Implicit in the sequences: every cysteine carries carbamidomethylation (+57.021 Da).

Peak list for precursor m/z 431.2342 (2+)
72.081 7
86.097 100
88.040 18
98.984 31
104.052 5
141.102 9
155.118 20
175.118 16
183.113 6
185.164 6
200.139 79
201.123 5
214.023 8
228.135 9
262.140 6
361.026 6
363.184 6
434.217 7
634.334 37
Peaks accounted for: y1 +R 175.12; y3 +GM 363.18; y4 +A 434.22; y6 +SI 634.33; b2 +NI 228.14; a2 200.14; int(IS-H2O) 183.11; int(IS) 201.12; immonium L/I 86.10; immonium M 104.05
ID: NISIAGMR
Match probability: 0.50
Competing matches: NISLAGMR (confidence 0.50)
These differ only by I and L, which have the same mass.
Observed mass: 860.454 Da

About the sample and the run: Taxonomy: Microbacterium sp. LEw-1055. Sample conditions: strain: Viu22. Digestion: trypsin. The measurements were made on Q Exactive HF.